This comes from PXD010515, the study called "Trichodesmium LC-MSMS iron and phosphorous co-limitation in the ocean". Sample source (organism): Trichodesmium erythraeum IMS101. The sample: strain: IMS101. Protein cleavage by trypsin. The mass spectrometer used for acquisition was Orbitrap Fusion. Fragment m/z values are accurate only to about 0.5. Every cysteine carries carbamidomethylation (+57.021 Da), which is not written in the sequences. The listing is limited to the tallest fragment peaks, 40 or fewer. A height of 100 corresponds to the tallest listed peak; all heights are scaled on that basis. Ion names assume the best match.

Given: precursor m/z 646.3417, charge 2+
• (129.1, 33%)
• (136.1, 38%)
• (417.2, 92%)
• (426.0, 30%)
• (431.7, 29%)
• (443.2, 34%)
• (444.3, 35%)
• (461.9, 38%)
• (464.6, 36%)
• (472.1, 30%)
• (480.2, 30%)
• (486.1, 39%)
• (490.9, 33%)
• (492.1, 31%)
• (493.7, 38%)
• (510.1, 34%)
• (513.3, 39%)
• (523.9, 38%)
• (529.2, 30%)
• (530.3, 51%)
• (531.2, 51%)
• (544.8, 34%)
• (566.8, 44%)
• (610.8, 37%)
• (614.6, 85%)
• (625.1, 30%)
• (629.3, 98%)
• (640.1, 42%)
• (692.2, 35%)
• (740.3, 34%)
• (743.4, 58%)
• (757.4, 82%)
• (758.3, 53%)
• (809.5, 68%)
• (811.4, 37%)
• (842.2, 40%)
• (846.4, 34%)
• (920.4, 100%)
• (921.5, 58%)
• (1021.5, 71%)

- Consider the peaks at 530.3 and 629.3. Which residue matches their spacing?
  A difference of 99.0 is observed; it matches valine (V), residue mass 99.1.

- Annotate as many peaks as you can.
  immonium Y = 136.1, y3 = 417.2, y4 = 530.3, y10 2+ = 610.8, y5 = 629.3, y6 = 757.4, y7 = 920.4, y7 isotope = 921.5, y8 = 1021.5

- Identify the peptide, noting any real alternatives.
  AAQTYQVLNQR
Match probability: 0.99

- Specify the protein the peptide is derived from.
  Putative GAF sensor protein (Tery_3971, Q10XM8), residues 139 to 149.